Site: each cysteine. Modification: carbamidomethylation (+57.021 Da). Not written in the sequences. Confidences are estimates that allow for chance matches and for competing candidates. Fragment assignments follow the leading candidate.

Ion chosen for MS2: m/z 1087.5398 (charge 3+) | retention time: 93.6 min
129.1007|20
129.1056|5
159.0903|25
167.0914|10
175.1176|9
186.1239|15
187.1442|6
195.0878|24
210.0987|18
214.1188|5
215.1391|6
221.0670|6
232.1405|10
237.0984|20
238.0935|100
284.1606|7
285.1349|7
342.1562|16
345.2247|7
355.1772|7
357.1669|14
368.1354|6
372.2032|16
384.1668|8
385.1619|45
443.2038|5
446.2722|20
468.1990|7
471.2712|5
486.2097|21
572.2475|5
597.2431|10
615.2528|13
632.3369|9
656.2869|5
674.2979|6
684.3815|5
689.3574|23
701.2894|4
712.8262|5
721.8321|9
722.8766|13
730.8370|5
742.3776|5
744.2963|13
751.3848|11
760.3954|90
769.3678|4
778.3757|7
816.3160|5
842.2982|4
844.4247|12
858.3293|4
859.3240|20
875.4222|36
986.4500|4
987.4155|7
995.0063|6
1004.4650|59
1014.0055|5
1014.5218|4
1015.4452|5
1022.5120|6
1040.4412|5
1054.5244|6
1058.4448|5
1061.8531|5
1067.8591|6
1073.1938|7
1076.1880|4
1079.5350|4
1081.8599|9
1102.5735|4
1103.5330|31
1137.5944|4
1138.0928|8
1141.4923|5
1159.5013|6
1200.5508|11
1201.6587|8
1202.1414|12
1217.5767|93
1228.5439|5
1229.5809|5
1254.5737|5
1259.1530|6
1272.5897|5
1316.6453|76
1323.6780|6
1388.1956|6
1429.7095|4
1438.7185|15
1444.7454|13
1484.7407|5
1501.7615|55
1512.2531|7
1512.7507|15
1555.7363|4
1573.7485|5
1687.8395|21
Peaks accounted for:
175.1176  y(1)
232.1405  y(2)
345.2247  y(3)
446.2722  y(4)
632.3369  y(6)
689.3574  y(7)
760.3954  y(8)
875.4222  y(9)
1004.4650  y(10)
1103.5330  y(11)
1217.5767  y(12)
1316.6453  y(13)
1444.7454  y(14)
722.8766  y(14)²⁺
1501.7615  y(15)
751.3848  y(15)²⁺
1687.8395  y(16)
844.4247  y(16)²⁺
995.0063  y(19)²⁺
1137.5944  y(22)²⁺
1259.1530  y(24)²⁺
1323.6780  y(25)²⁺
1388.1956  y(26)²⁺
1438.7185  y(27)²⁺
1512.2531  y(28)²⁺
238.0935  b(2)
385.1619  b(3)
486.2097  b(4)
615.2528  b(5)
744.2963  b(6)
859.3240  b(7)
987.4155  b(8)
1058.4448  b(9)
1159.5013  b(10)
1272.5897  b(11)
730.8370  b(13)²⁺
1573.7485  b(14)
1022.5120  b(18)²⁺
1079.5350  b(19)²⁺
742.3776  y(8)-H2O
986.4500  y(10)-H2O
1200.5508  y(12)-NH3
1484.7407  y(15)-NH3
1429.7095  y(27)-H2O²⁺
468.1990  b(4)-H2O
597.2431  b(5)-H2O
1040.4412  b(9)-H2O
1141.4923  b(10)-H2O
1254.5737  b(11)-H2O
721.8321  b(13)-H2O²⁺
1555.7363  b(14)-H2O
778.3757  b(14)-H2O²⁺
1014.0055  b(18)-NH3²⁺
210.0987  a(2)
357.1669  a(3)
1081.8599  precursor-NH3³⁺
186.1239  internal-GK
187.1442  internal-TI-CO
214.1188  internal-VN
215.1391  internal-TI
285.1349  internal-HF
372.2032  internal-WGK
471.2712  internal-WGKV
159.0903  imm(W)
1138.0928  y(22)²⁺ iso1
1512.7507  y(28)²⁺ iso1
Possible peptides:
1) (carb)-GHFTEEDKATITSLWGKVNVEDAGGETLGR: secure, 99%
PTMs: carbamylation on the N-terminus
Chemical formula: C140H218N40O50
Precursor error: +7.1 ppm
Share of listed intensity explained: 82%
Bonds covered: 26 of 29
Neutral mass: 3259.598 Da

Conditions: Origin (species): Homo sapiens. Experimental condition: clinical group: histologically normal; time: fetal; material: liver; extract: basic reversed-phase peptide fractionation; method: basic reversed-phase fractionation, LTQ Orbitrap Elite; fraction: 34. Protease: trypsin. Fragmentation type: HCD.